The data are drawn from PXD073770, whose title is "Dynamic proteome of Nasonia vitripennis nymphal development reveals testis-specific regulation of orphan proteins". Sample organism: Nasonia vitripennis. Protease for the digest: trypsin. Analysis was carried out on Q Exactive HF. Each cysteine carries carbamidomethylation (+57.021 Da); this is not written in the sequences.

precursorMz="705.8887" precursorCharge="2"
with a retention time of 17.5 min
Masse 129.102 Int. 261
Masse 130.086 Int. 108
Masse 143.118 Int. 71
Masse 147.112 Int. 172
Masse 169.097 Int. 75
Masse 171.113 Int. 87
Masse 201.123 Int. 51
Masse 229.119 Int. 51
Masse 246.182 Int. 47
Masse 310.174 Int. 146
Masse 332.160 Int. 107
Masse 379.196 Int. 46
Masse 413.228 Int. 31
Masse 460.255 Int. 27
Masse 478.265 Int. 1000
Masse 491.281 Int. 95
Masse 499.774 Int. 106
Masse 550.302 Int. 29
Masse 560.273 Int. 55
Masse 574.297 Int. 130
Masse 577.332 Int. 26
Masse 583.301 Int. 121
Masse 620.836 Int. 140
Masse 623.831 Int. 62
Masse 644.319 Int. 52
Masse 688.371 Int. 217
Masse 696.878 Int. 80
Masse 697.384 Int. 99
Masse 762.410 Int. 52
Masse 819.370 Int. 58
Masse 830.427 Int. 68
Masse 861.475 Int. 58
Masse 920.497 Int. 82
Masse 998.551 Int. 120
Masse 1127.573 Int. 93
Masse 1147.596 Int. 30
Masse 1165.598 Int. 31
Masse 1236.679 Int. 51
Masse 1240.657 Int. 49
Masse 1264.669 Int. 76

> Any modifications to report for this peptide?
No modifications to list.

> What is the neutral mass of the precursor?
1409.763 Da, where the mass equals 2 times (m/z − 1.00728).

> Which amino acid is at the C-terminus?
Lysine, written K.

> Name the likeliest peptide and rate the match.
AVIEHVRDGSTVK
How sure: confident, 99%

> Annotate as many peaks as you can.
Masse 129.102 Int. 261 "y1-H2O"
Masse 130.086 Int. 108 "y1-NH3"
Masse 143.118 Int. 71 "a2"
Masse 147.112 Int. 172 "y1"
Masse 169.097 Int. 75 "unassigned"
Masse 171.113 Int. 87 "b2"
Masse 201.123 Int. 51 "TV internal"
Masse 229.119 Int. 51 "unassigned"
Masse 246.182 Int. 47 "y2"
Masse 310.174 Int. 146 "unassigned"
Masse 332.160 Int. 107 "unassigned"
Masse 379.196 Int. 46 "unassigned"
Masse 413.228 Int. 31 "unassigned"
Masse 460.255 Int. 27 "unassigned"
Masse 478.265 Int. 1000 "unassigned"
Masse 491.281 Int. 95 "y5"
Masse 499.774 Int. 106 "y9^2+"
Masse 550.302 Int. 29 "b5"
Masse 560.273 Int. 55 "unassigned"
Masse 574.297 Int. 130 "b11-H2O^2+"
Masse 577.332 Int. 26 "unassigned"
Masse 583.301 Int. 121 "b11^2+"
Masse 620.836 Int. 140 "y11^2+"
Masse 623.831 Int. 62 "b12-H2O^2+"
Masse 644.319 Int. 52 "unassigned"
Masse 688.371 Int. 217 "unassigned"
Masse 696.878 Int. 80 "precursor-H2O^2+"
Masse 697.384 Int. 99 "precursor-NH3^2+"
Masse 762.410 Int. 52 "y7"
Masse 819.370 Int. 58 "unassigned"
Masse 830.427 Int. 68 "unassigned"
Masse 861.475 Int. 58 "y8"
Masse 920.497 Int. 82 "b8"
Masse 998.551 Int. 120 "y9"
Masse 1127.573 Int. 93 "y10"
Masse 1147.596 Int. 30 "b11-H2O"
Masse 1165.598 Int. 31 "b11"
Masse 1236.679 Int. 51 "unassigned"
Masse 1240.657 Int. 49 "y11"
Masse 1264.669 Int. 76 "b12"

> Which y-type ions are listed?
y1, y2, y5, y7, y8, y9, y10 and y11.

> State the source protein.
Staphylococcal nuclease domain-containing protein 1 (A0A7M7H6T8), residues 198 to 210 (not unique: other genes encoding it, 1).

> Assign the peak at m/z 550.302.
The ion observed at m/z 550.302 is b5. It represents the first 5 residues (AVIEH), charge 1+.